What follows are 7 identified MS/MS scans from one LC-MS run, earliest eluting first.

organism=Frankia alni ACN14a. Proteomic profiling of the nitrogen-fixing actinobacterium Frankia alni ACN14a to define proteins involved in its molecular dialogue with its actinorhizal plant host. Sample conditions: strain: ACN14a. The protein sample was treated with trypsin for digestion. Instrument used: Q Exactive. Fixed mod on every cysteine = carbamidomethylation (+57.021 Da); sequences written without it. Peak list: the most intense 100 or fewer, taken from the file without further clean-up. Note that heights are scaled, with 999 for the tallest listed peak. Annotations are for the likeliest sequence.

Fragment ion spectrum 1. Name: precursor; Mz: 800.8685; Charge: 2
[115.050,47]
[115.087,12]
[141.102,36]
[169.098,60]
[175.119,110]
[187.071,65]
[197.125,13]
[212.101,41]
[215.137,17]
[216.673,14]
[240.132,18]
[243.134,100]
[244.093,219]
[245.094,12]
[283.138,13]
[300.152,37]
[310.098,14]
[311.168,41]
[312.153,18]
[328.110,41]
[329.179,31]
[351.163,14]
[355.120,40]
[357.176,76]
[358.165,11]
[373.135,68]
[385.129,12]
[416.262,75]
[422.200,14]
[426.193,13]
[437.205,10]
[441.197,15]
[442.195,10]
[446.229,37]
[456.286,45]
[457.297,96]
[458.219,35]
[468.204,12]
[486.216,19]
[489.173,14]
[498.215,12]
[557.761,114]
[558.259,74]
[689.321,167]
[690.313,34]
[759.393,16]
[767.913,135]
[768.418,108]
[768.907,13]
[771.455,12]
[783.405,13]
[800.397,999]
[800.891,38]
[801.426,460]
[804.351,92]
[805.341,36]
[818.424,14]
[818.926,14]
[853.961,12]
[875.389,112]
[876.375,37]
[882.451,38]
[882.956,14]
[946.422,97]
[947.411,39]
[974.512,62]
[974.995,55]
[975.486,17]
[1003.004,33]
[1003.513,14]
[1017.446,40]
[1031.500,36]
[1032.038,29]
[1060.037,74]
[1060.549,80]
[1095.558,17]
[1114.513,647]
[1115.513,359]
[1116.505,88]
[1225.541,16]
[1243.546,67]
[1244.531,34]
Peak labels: y1+ at 175.119, y4+ at 446.229, y7+ at 689.321, y8+ at 804.351, y9+ at 875.389, y10+ at 946.422, y11+ at 1017.446, y12+ at 1114.513, y12++ at 557.761, y13+ at 1243.546, b2+ at 115.050, b3+ at 244.093, b4+ at 357.176, b5+ at 486.216, b14+ at 1225.541, y3-NH3+ at 358.165, b5-H2O+ at 468.204, a4+ at 329.179, int PA-CO at 141.102, int PA at 169.098, int GE at 187.071, int EL at 243.134, b3+ iso1 at 245.094, y12++ iso1 at 558.259, y12+ iso1 at 1115.513
Candidate sequences:
- GGELEPAAADGGEAAER with an M+1 precursor | 0.99
Modified residues: none

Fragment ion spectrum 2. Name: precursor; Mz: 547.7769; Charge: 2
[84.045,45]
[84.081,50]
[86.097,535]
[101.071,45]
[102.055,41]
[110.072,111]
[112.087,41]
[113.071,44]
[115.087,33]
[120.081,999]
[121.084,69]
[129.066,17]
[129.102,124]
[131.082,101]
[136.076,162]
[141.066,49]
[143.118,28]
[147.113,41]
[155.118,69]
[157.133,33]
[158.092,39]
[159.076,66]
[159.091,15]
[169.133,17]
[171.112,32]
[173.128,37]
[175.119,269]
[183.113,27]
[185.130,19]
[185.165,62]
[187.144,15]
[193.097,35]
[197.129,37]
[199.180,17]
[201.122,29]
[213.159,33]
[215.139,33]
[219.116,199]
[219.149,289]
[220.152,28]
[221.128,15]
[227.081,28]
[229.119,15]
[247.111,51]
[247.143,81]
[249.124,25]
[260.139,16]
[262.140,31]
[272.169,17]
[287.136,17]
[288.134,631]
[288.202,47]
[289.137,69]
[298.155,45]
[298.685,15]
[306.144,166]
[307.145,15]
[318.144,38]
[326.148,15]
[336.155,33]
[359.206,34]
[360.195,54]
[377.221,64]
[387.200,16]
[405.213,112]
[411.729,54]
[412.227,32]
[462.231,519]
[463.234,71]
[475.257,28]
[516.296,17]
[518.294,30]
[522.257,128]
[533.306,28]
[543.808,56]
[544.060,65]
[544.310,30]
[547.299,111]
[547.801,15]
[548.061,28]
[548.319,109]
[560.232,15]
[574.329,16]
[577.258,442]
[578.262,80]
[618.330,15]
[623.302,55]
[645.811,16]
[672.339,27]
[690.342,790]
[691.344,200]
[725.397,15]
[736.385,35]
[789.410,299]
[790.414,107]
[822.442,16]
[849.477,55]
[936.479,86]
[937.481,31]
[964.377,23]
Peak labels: y1+ at 175.119, y4+ at 462.231, y5+ at 577.258, y7+ at 789.410, y8+ at 936.479, b2+ at 159.076, b3+ at 306.144, b4+ at 405.213, b5+ at 518.294, b7+ at 690.342, y1-NH3+ at 158.092, y2-NH3+ at 287.136, y5-NH3+ at 560.232, b2-H2O+ at 141.066, b3-H2O+ at 288.134, b4-H2O+ at 387.200, b7-H2O+ at 672.339, a2+ at 131.082, a4+ at 377.221, int VI-CO at 185.165, int IN(+0.98)-CO at 201.122, int VI at 213.159, int FV-CO at 219.149, int TF-CO at 221.128, int IN(+0.98) at 229.119, int FV at 247.143, int TF at 249.124, int FVIN(+0.98) at 475.257, Imm-E-H2O at 84.045, Imm-L/I at 86.097, Imm-E at 102.055, Imm-R-NH3 at 112.087, Imm-F at 120.081, Imm-F iso1 at 121.084, int FV-CO iso1 at 220.152, b3-H2O+ iso1 at 289.137, b3+ iso1 at 307.145, y4+ iso1 at 463.234, y5+ iso1 at 578.262, b7+ iso1 at 691.344, y7+ iso1 at 790.414, y8+ iso1 at 937.481
Candidate sequences:
- GTFVIN(+0.98)GTER | 0.99
Modified residues: deamidation on N6; Error: -1.0 ppm

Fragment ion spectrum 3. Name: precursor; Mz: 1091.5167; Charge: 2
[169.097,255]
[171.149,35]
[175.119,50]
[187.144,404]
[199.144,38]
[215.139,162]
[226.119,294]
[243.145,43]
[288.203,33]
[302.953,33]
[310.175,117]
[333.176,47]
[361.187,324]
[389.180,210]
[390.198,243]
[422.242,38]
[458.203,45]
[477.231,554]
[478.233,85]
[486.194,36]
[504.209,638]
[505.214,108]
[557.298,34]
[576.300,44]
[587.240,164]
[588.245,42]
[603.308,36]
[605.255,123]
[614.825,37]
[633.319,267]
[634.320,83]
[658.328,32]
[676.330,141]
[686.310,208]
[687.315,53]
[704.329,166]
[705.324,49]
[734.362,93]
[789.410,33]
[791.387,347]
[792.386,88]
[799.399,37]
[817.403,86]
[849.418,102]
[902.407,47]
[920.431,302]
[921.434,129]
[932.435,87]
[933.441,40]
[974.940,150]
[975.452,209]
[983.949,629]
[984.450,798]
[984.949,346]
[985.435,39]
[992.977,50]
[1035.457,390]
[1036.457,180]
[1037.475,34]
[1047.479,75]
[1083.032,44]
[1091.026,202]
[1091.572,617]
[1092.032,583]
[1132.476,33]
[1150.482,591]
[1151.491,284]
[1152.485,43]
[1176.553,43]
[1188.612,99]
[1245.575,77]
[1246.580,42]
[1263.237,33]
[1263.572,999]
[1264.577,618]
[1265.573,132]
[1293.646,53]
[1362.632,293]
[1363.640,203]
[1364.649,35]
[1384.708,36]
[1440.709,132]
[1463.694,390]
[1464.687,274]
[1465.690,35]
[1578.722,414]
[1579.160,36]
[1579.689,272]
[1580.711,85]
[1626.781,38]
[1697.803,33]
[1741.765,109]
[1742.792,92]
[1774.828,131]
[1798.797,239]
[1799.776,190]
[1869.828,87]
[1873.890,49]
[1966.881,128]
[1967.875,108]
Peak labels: y3+ at 333.176, y4+ at 390.198, y5+ at 477.231, y6+ at 576.300, y7+ at 633.319, y8+ at 734.362, y9+ at 791.387, y10+ at 920.431, y11+ at 1035.457, y12+ at 1150.482, y13+ at 1263.572, y14+ at 1362.632, y15+ at 1463.694, y16+ at 1578.722, y17+ at 1741.765, y18+ at 1798.797, y19+ at 1869.828, y20+ at 1966.881, y20++ at 983.949, b2+ at 215.139, b6+ at 603.308, y10-H2O+ at 902.407, y12-H2O+ at 1132.476, y13-H2O+ at 1245.575, y20-H2O++ at 974.940, b5-H2O+ at 422.242, a2+ at 187.144, int PA at 169.097, int PAG at 226.119, int PAGY at 389.180, int PAGYD at 504.209, int PAGYDT at 605.255, y5+ iso1 at 478.233, int PAGYD iso1 at 505.214, y7+ iso1 at 634.320, y9+ iso1 at 792.386, y10+ iso1 at 921.434, y20++ iso1 at 984.450, y20++ iso2 at 984.949, y11+ iso1 at 1036.457, y12+ iso1 at 1151.491, y12+ iso2 at 1152.485, y13-H2O+ iso1 at 1246.580, y13+ iso1 at 1264.577, y13+ iso2 at 1265.573, y14+ iso1 at 1363.640, y14+ iso2 at 1364.649, y15+ iso1 at 1464.687, y15+ iso2 at 1465.690, y20+ iso1 at 1967.875
Candidate sequences:
- TLPAGYDTVLDDEGTGVSGGEK with an M+1 precursor | 0.99
Modified residues: none

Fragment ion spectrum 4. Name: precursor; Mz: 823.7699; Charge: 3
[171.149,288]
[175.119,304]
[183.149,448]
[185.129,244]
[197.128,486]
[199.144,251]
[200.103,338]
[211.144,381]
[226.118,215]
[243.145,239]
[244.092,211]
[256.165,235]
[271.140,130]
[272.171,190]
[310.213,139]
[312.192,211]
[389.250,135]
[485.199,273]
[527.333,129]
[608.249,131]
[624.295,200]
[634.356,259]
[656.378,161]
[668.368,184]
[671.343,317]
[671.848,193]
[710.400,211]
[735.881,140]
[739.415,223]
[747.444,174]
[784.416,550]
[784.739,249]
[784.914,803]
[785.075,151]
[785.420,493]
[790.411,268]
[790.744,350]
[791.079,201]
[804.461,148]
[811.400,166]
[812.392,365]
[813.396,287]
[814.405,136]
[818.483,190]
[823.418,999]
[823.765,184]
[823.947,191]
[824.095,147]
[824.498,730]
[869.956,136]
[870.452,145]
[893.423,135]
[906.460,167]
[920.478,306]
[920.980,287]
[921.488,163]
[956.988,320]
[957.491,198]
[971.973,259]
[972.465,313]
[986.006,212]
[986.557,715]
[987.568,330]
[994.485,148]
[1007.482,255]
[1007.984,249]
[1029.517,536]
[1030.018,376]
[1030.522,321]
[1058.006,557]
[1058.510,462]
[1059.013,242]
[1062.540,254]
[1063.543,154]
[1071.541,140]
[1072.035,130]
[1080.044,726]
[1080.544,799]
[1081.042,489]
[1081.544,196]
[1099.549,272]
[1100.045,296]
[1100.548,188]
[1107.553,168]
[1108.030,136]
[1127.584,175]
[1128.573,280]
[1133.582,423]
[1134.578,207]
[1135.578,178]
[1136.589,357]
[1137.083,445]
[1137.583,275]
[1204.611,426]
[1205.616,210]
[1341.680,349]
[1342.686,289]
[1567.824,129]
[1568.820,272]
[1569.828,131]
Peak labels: y3+ at 389.250, y8+ at 804.461, y10+ at 1062.540, y11+ at 1133.582, y12+ at 1204.611, y13+ at 1341.680, y13++ at 671.343, y17++ at 869.956, y18++ at 920.478, y19++ at 986.006, y20++ at 1029.517, y21++ at 1080.044, y22++ at 1136.589, y23+++ at 790.411, b2+ at 197.128, b3+ at 310.213, b13++ at 668.368, y21-NH3++ at 1071.541, y22-H2O++ at 1127.584, int PLT at 312.192, y13++ iso1 at 671.848, y23+++ iso1 at 790.744, y23+++ iso2 at 791.079, y17++ iso1 at 870.452, y18++ iso1 at 920.980, y18++ iso2 at 921.488, y20++ iso1 at 1030.018, y20++ iso2 at 1030.522, y10+ iso1 at 1063.543, y21-NH3++ iso1 at 1072.035, y21++ iso1 at 1080.544, y21++ iso2 at 1081.042, y21++ iso3 at 1081.544, y11+ iso1 at 1134.578, y11+ iso2 at 1135.578, y22++ iso1 at 1137.083, y22++ iso2 at 1137.583, y12+ iso1 at 1205.616, y13+ iso1 at 1342.686
Candidate sequences:
- VPLTSMTINAVHAAEETAGSVNKK with an M+1 precursor | 0.99
Modified residues: none

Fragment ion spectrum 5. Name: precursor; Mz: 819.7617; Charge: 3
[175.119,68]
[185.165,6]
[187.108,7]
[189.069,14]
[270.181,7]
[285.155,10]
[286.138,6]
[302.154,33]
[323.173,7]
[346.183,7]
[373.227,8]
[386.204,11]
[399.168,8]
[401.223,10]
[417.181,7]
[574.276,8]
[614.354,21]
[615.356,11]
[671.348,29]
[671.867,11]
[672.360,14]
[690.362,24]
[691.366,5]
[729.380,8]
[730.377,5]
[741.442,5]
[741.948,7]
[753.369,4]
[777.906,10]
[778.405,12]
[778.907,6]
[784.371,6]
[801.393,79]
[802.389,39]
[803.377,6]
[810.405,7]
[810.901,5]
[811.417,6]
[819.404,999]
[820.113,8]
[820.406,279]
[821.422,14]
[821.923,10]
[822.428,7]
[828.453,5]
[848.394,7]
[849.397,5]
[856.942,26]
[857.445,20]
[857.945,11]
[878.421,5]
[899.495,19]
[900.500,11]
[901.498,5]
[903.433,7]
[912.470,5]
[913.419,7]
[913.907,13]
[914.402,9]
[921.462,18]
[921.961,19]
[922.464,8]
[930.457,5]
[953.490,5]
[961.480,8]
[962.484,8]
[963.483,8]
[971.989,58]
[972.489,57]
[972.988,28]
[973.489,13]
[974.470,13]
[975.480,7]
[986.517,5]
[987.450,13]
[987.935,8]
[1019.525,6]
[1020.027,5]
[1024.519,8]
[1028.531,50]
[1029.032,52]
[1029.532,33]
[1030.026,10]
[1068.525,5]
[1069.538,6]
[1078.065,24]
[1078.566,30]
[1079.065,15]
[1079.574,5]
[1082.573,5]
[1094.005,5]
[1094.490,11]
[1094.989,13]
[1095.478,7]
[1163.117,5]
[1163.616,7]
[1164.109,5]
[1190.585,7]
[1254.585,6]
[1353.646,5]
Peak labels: y1+ at 175.119, y3+ at 346.183, y6+ at 671.348, y8+ at 903.433, y9+ at 974.470, y12++ at 671.867, y13++ at 729.380, y14++ at 777.906, y15++ at 821.422, y16++ at 856.942, y17++ at 921.462, y18++ at 971.989, y19++ at 1028.531, y20++ at 1078.065, y22++ at 1163.117, b2+ at 189.069, b3+ at 302.154, b4+ at 401.223, y7-H2O+ at 784.371, y19-H2O++ at 1019.525, a4+ at 373.227, int GIV at 270.181, int VEG at 286.138, y14++ iso1 at 778.405, y14++ iso2 at 778.907, y15++ iso1 at 821.923, y15++ iso2 at 822.428, y16++ iso1 at 857.445, y16++ iso2 at 857.945, y17++ iso1 at 921.961, y17++ iso2 at 922.464, y18++ iso1 at 972.489, y18++ iso2 at 972.988, y18++ iso3 at 973.489, y9+ iso1 at 975.480, y19-H2O++ iso1 at 1020.027, y19++ iso1 at 1029.032, y19++ iso2 at 1029.532, y19++ iso3 at 1030.026, y20++ iso1 at 1078.566, y20++ iso2 at 1079.065, y20++ iso3 at 1079.574, y22++ iso1 at 1163.616, y22++ iso2 at 1164.109
Candidate sequences:
- MGIVLTEASPDRLVATMPVEGNR with an M+1 precursor | 0.99
Modified residues: none

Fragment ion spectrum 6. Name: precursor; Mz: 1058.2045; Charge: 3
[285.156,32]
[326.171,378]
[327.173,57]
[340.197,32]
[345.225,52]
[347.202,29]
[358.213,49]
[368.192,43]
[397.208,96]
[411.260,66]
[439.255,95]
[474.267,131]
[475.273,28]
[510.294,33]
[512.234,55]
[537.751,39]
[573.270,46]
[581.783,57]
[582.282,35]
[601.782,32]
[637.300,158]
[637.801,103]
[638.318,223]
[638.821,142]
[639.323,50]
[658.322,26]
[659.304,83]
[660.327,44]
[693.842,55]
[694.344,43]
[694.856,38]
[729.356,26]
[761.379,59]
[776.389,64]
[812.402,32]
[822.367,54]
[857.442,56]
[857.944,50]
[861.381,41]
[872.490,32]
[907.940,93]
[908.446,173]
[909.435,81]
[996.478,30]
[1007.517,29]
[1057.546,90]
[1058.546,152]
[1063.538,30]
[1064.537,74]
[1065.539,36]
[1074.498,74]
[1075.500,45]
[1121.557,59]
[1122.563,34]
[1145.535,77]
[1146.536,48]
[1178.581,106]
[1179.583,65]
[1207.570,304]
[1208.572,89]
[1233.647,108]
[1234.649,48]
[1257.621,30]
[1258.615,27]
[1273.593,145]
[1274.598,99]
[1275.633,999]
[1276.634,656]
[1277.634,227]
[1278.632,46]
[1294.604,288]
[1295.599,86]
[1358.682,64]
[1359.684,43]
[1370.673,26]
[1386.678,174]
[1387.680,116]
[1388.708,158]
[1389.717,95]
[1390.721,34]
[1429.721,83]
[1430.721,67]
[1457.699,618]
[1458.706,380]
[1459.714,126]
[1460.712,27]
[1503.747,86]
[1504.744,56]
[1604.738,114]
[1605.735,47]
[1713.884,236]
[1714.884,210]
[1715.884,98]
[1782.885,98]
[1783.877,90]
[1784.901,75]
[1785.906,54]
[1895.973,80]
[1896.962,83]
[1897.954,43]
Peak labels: y3+ at 345.225, y4+ at 474.267, y6+ at 660.327, y7+ at 761.379, y8+ at 908.446, y9+ at 1007.517, y10+ at 1064.537, y11+ at 1121.557, y12+ at 1178.581, y13+ at 1275.633, y13++ at 638.318, y14+ at 1388.708, y14++ at 694.856, y15+ at 1503.747, y17+ at 1713.884, y17++ at 857.442, b4+ at 285.156, b9+ at 812.402, b11+ at 1074.498, b11++ at 537.751, b12+ at 1145.535, b12++ at 573.270, b13+ at 1273.593, b13++ at 637.300, b14+ at 1386.678, b14++ at 693.842, b15++ at 729.356, b18+ at 1782.885, b19+ at 1895.973, y13-H2O+ at 1257.621, a14+ at 1358.682, int PLD at 326.171, int PGGGV at 368.192, int APLD at 397.208, int PLDL at 439.255, int PLD iso1 at 327.173, y4+ iso1 at 475.273, b13++ iso1 at 637.801, y13++ iso1 at 638.821, y13++ iso2 at 639.323, b14++ iso1 at 694.344, y17++ iso1 at 857.944, y10+ iso1 at 1065.539, b11+ iso1 at 1075.500, y11+ iso1 at 1122.563, b12+ iso1 at 1146.536, y12+ iso1 at 1179.583, y13-H2O+ iso1 at 1258.615, b13+ iso1 at 1274.598, y13+ iso1 at 1276.634, y13+ iso2 at 1277.634, y13+ iso3 at 1278.632, a14+ iso1 at 1359.684, b14+ iso1 at 1387.680, y14+ iso1 at 1389.717, y14+ iso2 at 1390.721, y15+ iso1 at 1504.744, y17+ iso1 at 1714.884, y17+ iso2 at 1715.884, b18+ iso1 at 1783.877, b19+ iso1 at 1896.962, b19+ iso2 at 1897.954
Candidate sequences:
- AAAAQDAGRFDAQIAPLDLPGGGVFTADEGIR with an M+2 precursor | 0.99
Modified residues: none

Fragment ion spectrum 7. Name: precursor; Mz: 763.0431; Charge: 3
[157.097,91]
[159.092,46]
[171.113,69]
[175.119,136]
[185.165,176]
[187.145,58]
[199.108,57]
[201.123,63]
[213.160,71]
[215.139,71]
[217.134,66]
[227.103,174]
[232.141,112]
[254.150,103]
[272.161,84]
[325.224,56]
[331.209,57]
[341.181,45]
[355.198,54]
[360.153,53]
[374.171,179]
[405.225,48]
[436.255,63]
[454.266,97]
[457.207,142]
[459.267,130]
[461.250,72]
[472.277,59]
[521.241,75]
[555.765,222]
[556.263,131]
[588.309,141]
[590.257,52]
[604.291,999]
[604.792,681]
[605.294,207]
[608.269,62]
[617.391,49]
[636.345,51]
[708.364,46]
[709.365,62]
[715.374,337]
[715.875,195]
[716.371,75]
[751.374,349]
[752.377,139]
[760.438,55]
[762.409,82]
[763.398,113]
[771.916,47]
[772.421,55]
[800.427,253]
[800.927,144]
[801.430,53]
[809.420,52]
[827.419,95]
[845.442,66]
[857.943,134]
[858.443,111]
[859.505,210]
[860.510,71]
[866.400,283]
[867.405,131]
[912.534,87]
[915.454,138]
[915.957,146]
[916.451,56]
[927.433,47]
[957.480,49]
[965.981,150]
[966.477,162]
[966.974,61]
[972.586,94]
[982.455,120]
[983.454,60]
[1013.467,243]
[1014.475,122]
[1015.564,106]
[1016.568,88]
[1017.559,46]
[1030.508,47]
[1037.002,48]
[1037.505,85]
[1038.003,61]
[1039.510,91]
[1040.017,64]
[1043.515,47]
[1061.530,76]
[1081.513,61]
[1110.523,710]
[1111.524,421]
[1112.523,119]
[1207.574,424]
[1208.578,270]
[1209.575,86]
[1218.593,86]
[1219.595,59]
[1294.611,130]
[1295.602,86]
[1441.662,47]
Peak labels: y1+ at 175.119, y2+ at 232.141, y3+ at 331.209, y4+ at 459.267, y5+ at 588.309, y6+ at 751.374, y7+ at 866.400, y8+ at 1013.467, y9+ at 1110.523, y9++ at 555.765, y10+ at 1207.574, y10++ at 604.291, y11+ at 1294.611, b2+ at 171.113, b3+ at 272.161, b5+ at 472.277, b8+ at 845.442, b3-H2O+ at 254.150, b5-H2O+ at 454.266, b10-H2O+ at 1061.530, int VG at 157.097, int TP at 199.108, int TV at 201.123, int PE at 227.103, int PFD at 360.153, int PEF at 374.171, int PPFD at 457.207, int PEFF at 521.241, int PEFFS at 608.269, y9++ iso1 at 556.263, y10++ iso1 at 604.792, y10++ iso2 at 605.294, y6+ iso1 at 752.377, y7+ iso1 at 867.405, y8+ iso1 at 1014.475, y9+ iso1 at 1111.524, y9+ iso2 at 1112.523, y10+ iso1 at 1208.578, y10+ iso2 at 1209.575
Candidate sequences:
- LGTVTPEFFSPPFDYEQVGR with an M+1 precursor | 0.99
Modified residues: none